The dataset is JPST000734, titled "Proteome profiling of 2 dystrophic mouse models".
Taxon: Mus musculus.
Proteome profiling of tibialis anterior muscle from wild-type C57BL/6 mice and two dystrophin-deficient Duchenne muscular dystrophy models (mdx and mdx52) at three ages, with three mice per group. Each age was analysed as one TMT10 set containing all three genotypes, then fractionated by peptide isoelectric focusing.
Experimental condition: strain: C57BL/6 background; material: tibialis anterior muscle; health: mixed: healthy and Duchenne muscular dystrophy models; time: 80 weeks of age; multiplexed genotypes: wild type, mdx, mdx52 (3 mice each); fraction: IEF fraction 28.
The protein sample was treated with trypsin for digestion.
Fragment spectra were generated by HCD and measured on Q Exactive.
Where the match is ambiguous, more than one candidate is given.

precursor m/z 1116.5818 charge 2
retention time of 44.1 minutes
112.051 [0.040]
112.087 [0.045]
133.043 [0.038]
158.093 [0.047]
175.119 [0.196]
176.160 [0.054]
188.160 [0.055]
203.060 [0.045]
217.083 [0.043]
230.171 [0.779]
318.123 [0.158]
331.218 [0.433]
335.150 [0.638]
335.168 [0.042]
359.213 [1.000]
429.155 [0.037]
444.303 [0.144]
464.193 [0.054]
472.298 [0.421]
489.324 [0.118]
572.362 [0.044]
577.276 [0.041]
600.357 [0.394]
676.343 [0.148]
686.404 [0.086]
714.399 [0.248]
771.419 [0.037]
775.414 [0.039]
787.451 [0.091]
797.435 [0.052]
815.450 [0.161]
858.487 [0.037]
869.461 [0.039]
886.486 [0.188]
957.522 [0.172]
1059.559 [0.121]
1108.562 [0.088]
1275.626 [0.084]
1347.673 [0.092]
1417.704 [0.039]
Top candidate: [TMT6plex]-ELQNTAASEGQVVVLEC[Carbamidomethyl]R
ID confidence: 99%
Other possibilities: n/a
PTMs: a TMT 6/10/11-plex tag on the N-terminus and carbamidomethylation on C17 | Mass error: +3.2 ppm | Explained intensity: 91% | Observed mass: 2231.149 Da | Order not shown by the fragments: S8-E9, G10-V12
Ion assignments: b1+ (359.21); whole tag (230.17); y2+ (335.15); a1+ (331.22); b2+ (472.30); b3+ (600.36); b4+ (714.40); y1+ (175.12); b6+ (886.49); b7+ (957.52); b5+ (815.45); y2-NH3+ (318.12); y5+ (676.34); a2+ (444.30); y9+ (1059.56); a5+ (787.45); a4+ (686.40); y11+ (1275.63); y3+ (464.19); b5-H2O+ (797.44); y1-NH3+ (158.09); Imm-R-NH3 (112.09); a3+ (572.36); SE internal (217.08); y4+ (577.28); b6-NH3+ (869.46); y6+ (775.41); y13+ (1417.70); Imm-C(cam) (133.04); a6+ (858.49)